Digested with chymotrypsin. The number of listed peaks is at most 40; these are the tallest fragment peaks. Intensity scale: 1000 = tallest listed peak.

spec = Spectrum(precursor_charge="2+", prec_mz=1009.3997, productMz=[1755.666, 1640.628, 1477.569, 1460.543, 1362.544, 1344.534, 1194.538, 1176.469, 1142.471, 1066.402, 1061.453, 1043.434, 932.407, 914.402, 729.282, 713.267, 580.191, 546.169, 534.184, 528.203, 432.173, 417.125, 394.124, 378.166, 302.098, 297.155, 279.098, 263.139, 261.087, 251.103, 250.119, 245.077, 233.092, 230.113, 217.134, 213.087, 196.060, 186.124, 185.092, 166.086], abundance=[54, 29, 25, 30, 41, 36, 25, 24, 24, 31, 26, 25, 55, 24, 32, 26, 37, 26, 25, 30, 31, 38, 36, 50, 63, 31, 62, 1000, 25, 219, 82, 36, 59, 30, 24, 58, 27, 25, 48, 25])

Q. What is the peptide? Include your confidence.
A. N(+0.98)YDGEDEGKGSGNTQSDPF (prob. 98%)

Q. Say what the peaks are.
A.
166.09: y1
185.09: internal DP-CO
186.12: internal GK
213.09: internal DP
230.11: internal TQ
245.08: internal ED
251.10: a2
261.09: b2-H2O
263.14: y2
279.10: b2
302.10: internal DGE
378.17: y3
394.12: b3
417.13: internal DGED
432.17: internal TQSD
580.19: b5
713.27: b14^2+
1066.40: b10
1194.54: y12
1640.63: b16
1755.67: b17

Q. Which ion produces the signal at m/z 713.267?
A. m/z 713.267 is due to b14^2+, that is, the first 14 residues (NYDGEDEGKGSGNT), charge 2+.

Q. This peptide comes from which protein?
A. Synaptonemal complex protein 4 (syp-4, Q9N5K3), residues 544 to 562.

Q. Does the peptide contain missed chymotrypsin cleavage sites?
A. The sequence shows 1: after Y2.